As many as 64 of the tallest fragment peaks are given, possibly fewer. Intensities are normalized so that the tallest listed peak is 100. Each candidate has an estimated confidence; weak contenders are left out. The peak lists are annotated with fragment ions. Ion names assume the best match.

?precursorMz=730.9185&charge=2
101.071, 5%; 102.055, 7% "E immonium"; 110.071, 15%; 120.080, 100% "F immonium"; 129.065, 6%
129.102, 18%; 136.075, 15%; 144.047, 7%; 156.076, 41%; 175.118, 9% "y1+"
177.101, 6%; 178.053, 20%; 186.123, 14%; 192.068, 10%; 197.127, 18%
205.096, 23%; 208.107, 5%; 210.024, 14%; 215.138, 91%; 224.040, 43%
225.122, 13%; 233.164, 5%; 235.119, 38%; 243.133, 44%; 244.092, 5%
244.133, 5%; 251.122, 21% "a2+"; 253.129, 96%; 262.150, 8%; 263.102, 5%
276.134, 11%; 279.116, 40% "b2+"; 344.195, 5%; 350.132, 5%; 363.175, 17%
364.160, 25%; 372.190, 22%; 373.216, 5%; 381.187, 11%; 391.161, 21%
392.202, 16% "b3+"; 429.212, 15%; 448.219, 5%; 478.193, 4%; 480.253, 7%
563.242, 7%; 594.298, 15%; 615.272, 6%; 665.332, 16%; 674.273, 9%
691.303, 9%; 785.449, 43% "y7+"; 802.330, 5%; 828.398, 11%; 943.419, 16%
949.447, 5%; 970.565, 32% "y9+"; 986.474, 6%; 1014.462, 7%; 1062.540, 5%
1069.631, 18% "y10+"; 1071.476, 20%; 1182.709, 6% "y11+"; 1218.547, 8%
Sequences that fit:
  MFIVGKPTILGER, probability 90%
Mods: none
Elemental formula: C67H113N17O17S
Monoisotopic mass: 1459.8221 Da
Cleavages seen: 5 of 12
Neutral mass: 1459.822 Da
Order not fixed by the main ion series: M1-F2, G5-K6, P7-E12

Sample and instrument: Protease used: trypsin. Spectrometer: Q Exactive HF.